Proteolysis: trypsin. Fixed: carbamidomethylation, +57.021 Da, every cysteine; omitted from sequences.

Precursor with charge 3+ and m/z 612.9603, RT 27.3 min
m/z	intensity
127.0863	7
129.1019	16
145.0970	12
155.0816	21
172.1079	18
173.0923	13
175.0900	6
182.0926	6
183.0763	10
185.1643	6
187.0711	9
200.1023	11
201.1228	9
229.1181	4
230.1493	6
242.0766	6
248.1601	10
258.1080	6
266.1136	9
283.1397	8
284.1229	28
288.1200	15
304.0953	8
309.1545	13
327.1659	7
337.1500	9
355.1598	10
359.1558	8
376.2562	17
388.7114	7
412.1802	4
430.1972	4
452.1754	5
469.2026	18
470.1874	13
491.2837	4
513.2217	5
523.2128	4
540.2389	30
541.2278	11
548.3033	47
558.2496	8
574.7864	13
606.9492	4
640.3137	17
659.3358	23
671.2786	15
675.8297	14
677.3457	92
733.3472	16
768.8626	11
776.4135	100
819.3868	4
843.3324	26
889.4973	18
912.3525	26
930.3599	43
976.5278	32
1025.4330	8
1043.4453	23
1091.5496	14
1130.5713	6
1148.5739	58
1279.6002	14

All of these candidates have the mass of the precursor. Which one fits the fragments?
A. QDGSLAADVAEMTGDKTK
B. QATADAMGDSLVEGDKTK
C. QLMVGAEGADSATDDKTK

(B)
Matched b and y ions by option: 4 for A, 19 for B and 3 for C.

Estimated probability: 0.99
Ions assigned: 776.41: y7 | 677.35: y6 | 1148.57: y11 | 548.30: y5 | 930.36: b10-H2O | 976.53: y9 | 540.24: b6-H2O | 284.12: b3-NH3 | 843.33: b9-H2O | 659.34: y6-H2O | 1043.45: b11-H2O | 155.08: AT-H2O internal | 889.50: y8 | 469.20: b5-H2O | 172.11: a2 | 376.26: y3 | 640.31: y12++ | 733.35: y14++ | 129.10: y1-H2O | 288.12: TAD internal | 671.28: b7-H2O | 675.83: y13++ | 1091.55: y10 | 173.09: AT internal | 470.19: b5-NH3 | 574.79: y11++ | 145.10: AT-CO internal | 200.10: b2 | 768.86: y15++ | 541.23: b6-NH3 | 248.16: y2 | 355.16: b4-NH3 | 183.08: b2-NH3 | 187.07: AD internal | 201.12: SL internal | 359.16: ATAD internal | 558.25: b6 | 283.14: b3-H2O | 304.10: MGD internal | 388.71: y7++ | 230.15: y2-H2O | 182.09: b2-H2O | 1130.57: y11-H2O | 258.11: ADA internal | 819.39: y16++ | 229.12: VE internal | 606.95: parent-H2O+++ | 491.28: y4